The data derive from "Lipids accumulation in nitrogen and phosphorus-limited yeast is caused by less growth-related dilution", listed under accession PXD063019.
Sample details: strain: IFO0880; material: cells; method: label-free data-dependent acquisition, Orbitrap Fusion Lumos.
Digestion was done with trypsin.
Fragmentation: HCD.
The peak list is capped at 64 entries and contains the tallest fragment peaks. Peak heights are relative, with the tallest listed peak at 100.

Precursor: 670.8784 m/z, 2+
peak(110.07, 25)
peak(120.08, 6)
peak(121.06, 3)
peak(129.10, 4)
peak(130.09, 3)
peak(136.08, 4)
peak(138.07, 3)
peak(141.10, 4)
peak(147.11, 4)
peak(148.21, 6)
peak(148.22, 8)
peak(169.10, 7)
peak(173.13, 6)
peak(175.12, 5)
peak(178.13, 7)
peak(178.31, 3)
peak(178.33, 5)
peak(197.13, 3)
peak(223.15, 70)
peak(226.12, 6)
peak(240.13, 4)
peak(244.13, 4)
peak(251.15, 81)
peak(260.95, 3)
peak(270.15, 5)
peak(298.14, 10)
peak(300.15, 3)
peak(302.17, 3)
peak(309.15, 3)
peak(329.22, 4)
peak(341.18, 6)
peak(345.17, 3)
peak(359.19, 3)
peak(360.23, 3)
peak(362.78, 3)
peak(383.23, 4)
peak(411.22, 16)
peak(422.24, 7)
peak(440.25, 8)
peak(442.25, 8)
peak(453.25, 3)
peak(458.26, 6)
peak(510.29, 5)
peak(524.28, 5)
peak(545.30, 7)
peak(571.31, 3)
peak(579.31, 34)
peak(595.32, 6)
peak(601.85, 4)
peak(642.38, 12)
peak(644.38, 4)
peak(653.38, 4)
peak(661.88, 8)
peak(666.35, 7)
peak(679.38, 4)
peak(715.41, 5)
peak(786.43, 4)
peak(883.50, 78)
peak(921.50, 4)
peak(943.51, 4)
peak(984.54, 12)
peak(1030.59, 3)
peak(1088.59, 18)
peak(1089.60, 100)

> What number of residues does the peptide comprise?
16 residues in total.

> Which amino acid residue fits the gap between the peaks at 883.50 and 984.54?
With a residue mass of 101.05, threonine (T) matches the gap of 101.04.

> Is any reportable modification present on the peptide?
No, none to report.

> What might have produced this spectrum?
- VGSLTPAAAAAAAAAK [secure]

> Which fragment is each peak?
129.10 (a2); 130.09 (y1-NH3); 147.11 (y1); 226.12 (b3-H2O); 240.13 (int PAA); 244.13 (b3); 270.15 (int TPA); 302.17 (int SLT); 341.18 (int TPAA); 359.19 (int GSLT); 360.23 (y4); 440.25 (b5-H2O); 442.25 (y11++); 458.26 (b5); 644.38 (y8); 661.88 (parent-H2O++); 679.38 (b8-H2O); 715.41 (y9); 883.50 (y11); 984.54 (y12)

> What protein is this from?
RHTO0S04e12486g1_1 (RHTO0S_04e12486g, A0A061AQP8, Rhodotorula toruloides), residues 1352 to 1367 (shared; other genes: 2).